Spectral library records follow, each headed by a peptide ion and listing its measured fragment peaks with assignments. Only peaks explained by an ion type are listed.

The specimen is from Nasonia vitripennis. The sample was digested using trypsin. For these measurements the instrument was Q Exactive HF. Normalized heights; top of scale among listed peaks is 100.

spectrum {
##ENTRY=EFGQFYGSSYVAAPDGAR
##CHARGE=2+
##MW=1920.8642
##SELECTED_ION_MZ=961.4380
Ion m/z	Abund (%)	Annotation
136.076	37	immonium Y
171.113	7	VA internal
175.118	18	y1
186.088	28	GQ internal
249.123	15	a2
259.106	12	b2-18
277.117	14	b2
303.177	50	y3
316.129	8	b3-18
333.154	32	FGQ internal
444.187	25	b4-18
462.197	12	b4
498.228	7	y5-17
515.256	80	y5
586.294	37	y6
591.255	25	b5-18
609.269	8	b5
657.331	49	y7
756.405	28	y8
919.459	22	y9
1006.496	31	y10
1093.530	27	y11
1132.538	7	y12-18
1150.547	100	y12
1313.610	78	y13
1460.681	41	y14
}
Match confidence: very strong, 99%

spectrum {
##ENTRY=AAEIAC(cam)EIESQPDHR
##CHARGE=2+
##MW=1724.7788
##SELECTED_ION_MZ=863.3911
Ion m/z	Abund (%)	Annotation
143.081	41	b2
175.119	26	y1
201.086	7	AE internal
215.139	8	EI-28 internal
226.118	4	QP internal
243.133	4	EI internal
272.124	84	b3
290.080	4	C(cam)E internal
312.177	100	y2
314.171	8	AEI internal
357.211	10	a4
361.115	9	AC(cam)E internal
385.207	24	b4
428.246	8	a5
456.245	15	b5
474.198	9	EIAC(cam) internal
524.257	77	y4
635.775	8	y10(2+)
652.312	16	y5
671.290	15	y11(2+)
722.323	8	y6-17
727.833	15	y12(2+)
739.349	53	y6
745.318	16	b7
792.351	8	y13(2+)
840.391	5	b8-18
850.386	4	y7-18
854.387	10	p-18(2+)
858.393	9	b8
868.389	61	y7
981.469	50	y8
1110.516	35	y9
1253.533	4	y10-17
1270.547	68	y10
1323.576	4	y11-18
1341.583	74	y11
1454.652	9	y12
}
Match confidence: strong, 90%

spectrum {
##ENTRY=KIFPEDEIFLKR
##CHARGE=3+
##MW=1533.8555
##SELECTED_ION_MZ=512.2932
Ion m/z	Abund (%)	Annotation
120.081	63	immonium F
175.119	34	y1
199.107	11	PE-28 internal
217.134	11	FP-28 internal
224.176	6	b2-18
225.159	9	b2-17
227.103	17	PE internal
233.164	18	IF-28 internal
242.184	8	b2
245.077	7	ED internal
245.129	11	FP internal
261.158	6	IF internal
282.186	19	y4(2+)
303.213	15	y2
338.727	15	y5(2+)
342.129	18	PED internal
361.256	7	a3
371.242	4	b3-18
372.225	6	b3-17
389.253	15	b3
394.241	7	y6-18(2+)
416.297	39	y3
471.171	22	PEDE internal
489.195	10	FPED internal
563.365	100	y4
564.806	7	y9-18(2+)
573.810	87	y9(2+)
584.252	7	PEDEI internal
615.348	6	b5
638.834	6	y10-17(2+)
647.345	52	y10(2+)
676.448	30	y5
713.343	6	b6-17
730.380	18	b6
805.496	13	y6
831.423	6	a7
842.395	8	b7-17
859.417	28	b7
920.519	31	y7
972.498	11	b8
1049.564	24	y8
1146.614	18	y9
}
Match confidence: very strong, 99%

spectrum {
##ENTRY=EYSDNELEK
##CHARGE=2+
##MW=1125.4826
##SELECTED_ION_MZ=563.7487
Ion m/z	Abund (%)	Annotation
84.045	13	immonium E-18
84.081	16	immonium K-17
86.097	79	immonium L/I
87.056	8	immonium N
102.055	17	a1
129.102	33	y1-18
130.086	19	y1-17
136.076	65	immonium Y
147.113	52	y1
175.071	4	SD-28 internal
203.066	12	SD internal
244.092	12	NE internal
258.144	25	y2-18
265.118	86	a2
275.102	25	b2-18
276.156	29	y2
293.113	8	b2
317.108	7	SDN internal
362.135	11	b3-18
389.240	24	y3
409.183	3	y7-17(2+)
446.150	11	SDNE internal
500.272	8	y4-18
518.283	13	y4
615.294	12	y5-17
632.325	40	y5
720.242	11	b6-18
730.325	7	y6-17
747.350	36	y6
816.369	7	y7-18
817.353	10	y7-17
834.383	100	y7
}
Match confidence: very strong, 99%

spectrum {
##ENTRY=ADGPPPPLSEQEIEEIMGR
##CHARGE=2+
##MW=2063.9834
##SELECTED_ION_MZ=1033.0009
Ion m/z	Abund (%)	Annotation
155.081	17	GP internal
175.119	17	y1
183.149	10	PL-28 internal
201.123	8	LS internal
211.143	9	PL internal
232.140	11	y2
244.092	14	b3
252.134	10	GPP internal
270.110	12	DGP internal
323.134	7	b4-18
341.145	24	b4
363.178	16	y3
438.196	27	b5
476.263	9	y4
605.310	12	y5
734.349	16	y6
814.403	44	y14(2+)
847.421	12	y7
862.930	62	y15(2+)
911.457	52	y16(2+)
939.966	10	y17(2+)
1104.534	16	y9
1233.584	13	y10
1320.611	25	y11
1433.688	8	y12
1530.749	46	y13
1609.774	8	y14-18
1627.797	100	y14
1724.850	77	y15
}
Match confidence: very strong, 99%